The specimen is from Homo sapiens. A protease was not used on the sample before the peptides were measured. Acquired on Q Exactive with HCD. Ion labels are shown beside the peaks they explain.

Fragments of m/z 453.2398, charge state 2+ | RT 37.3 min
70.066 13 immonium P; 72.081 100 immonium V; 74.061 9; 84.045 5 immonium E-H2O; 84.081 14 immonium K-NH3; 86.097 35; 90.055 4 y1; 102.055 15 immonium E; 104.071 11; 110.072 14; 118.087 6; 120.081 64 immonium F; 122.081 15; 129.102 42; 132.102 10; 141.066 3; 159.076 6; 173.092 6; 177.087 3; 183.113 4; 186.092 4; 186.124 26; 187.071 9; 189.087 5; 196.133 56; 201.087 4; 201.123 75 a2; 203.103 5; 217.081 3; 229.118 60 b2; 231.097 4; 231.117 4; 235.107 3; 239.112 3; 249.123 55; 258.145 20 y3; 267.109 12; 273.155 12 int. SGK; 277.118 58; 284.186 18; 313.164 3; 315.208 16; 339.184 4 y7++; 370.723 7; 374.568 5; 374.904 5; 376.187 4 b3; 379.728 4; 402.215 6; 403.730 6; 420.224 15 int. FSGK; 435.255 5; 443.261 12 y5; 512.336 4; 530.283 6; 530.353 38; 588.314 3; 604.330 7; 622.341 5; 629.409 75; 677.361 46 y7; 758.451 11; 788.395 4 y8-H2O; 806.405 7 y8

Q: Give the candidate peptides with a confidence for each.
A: VEFSGKPAA (prob. 0.99)

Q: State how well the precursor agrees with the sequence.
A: By calculation the m/z is 453.2400, which means an error of -0.4 ppm.